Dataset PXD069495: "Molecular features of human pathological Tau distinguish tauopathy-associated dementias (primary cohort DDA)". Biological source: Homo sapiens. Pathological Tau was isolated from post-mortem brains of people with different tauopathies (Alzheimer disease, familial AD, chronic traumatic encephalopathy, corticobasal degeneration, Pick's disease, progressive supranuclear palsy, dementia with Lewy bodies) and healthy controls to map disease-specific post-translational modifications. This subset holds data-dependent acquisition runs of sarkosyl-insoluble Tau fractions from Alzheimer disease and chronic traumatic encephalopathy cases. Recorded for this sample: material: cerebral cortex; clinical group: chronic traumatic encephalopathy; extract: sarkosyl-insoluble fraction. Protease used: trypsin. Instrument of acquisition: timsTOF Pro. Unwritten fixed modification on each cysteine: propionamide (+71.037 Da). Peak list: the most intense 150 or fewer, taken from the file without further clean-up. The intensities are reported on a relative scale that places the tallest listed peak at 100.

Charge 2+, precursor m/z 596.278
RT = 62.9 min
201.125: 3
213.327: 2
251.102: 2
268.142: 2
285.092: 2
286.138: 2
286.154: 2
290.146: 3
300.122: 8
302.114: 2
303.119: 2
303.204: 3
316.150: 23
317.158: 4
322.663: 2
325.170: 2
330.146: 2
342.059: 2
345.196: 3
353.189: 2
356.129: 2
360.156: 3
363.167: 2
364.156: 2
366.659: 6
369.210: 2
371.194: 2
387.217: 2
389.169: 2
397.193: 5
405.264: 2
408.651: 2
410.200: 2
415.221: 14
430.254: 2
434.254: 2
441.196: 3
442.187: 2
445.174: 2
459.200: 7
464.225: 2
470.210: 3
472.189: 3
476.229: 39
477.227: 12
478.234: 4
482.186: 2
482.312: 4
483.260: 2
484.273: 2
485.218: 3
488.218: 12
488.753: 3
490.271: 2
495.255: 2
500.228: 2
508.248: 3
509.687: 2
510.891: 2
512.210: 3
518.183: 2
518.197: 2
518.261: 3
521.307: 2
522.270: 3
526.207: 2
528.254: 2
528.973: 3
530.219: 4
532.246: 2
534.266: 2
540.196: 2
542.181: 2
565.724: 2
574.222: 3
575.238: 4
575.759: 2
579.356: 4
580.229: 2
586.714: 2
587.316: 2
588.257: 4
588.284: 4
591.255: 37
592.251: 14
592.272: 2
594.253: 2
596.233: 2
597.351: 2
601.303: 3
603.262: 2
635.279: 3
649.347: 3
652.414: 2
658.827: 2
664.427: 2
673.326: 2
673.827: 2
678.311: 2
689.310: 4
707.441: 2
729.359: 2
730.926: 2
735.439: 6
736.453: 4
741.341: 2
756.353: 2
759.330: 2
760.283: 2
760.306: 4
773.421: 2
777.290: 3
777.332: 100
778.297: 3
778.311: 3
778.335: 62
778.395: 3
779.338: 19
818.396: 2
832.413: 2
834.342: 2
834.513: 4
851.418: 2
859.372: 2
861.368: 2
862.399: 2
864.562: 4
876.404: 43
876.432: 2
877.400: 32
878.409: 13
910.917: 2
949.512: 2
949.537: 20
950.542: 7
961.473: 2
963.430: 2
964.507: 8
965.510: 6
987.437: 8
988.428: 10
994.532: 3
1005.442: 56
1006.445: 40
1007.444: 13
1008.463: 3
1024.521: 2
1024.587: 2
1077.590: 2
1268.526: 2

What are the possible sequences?
SVEVWDWDR (prob. 99%)

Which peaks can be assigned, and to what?
ion	m/z
y2	290.146
y3	476.229
y4	591.255
y5	777.332
y5(2+)	389.169
y6	876.404
y7	1005.442
b3	316.150
b4	415.221
b5	601.303
y3-17	459.200
y4-17	574.222
y5-18	759.330
y5-17	760.306
y6-17	859.372
y7-18	987.437
y7-17	988.428
internal VW	286.154
internal WD	302.114
y5 13C	778.335
y5 13C2	779.338
y6 13C	877.400
y6 13C2	878.409
y7 13C	1006.445
y7 13C2	1007.444

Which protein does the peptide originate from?
Protein kinase C gamma type (PRKCG, P05129), residues 241 to 249.

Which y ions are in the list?
y2, y3, y4, y5, y6 and y7.

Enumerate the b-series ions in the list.
b3, b4 and b5.